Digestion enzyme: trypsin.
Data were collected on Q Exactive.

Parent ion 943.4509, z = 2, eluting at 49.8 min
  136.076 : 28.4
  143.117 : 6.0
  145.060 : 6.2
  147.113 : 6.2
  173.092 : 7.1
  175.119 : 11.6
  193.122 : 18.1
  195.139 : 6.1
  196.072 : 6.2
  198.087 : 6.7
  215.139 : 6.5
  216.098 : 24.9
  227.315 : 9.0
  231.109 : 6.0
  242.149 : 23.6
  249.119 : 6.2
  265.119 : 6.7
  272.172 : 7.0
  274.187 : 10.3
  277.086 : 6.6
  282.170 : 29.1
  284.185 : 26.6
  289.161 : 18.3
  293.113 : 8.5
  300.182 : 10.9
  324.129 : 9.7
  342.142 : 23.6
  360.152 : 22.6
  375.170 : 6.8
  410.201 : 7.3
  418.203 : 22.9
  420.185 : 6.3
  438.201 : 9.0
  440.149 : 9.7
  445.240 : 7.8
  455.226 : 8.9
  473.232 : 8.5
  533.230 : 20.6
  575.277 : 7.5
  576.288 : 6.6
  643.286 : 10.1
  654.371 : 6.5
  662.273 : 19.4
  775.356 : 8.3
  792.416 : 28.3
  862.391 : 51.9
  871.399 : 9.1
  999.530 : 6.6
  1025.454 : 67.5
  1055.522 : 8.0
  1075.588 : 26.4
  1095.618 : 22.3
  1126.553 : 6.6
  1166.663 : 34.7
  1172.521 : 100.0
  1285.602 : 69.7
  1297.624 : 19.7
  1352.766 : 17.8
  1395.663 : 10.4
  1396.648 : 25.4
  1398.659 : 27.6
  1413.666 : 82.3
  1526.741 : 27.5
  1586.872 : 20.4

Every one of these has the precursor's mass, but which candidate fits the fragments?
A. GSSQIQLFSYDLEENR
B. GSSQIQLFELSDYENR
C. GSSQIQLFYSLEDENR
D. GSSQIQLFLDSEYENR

C, GSSQIQLFYSLEDENR. Matched b and y ions stand at 12 for A, 11 for B, 15 for C and 11 for D.

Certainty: 0.99
Interpreted peaks: Imm-Y at 136.08, b2 at 145.06, y1 at 175.12, int. SQ-18 at 198.09, int. SQ at 216.10, int. QI at 242.15, y2 at 289.16, b4-18 at 342.14, b4 at 360.15, y3 at 418.20, a5 at 445.24, b5-18 at 455.23, b5 at 473.23, y4 at 533.23, y5 at 662.27, y6 at 775.36, y7 at 862.39, y8 at 1025.45, y9 at 1172.52, y10 at 1285.60, y11-18 at 1395.66, y11-17 at 1396.65, y11 at 1413.67, y12 at 1526.74
Likely interfering peptide: TAMALTGNAALLDSSYMR [z=2] - b2 at 173.09, b4 at 375.17, y5 at 643.29, y7 at 871.40, y9 at 1055.52, y10 at 1126.55, y12 at 1297.62, y13 at 1398.66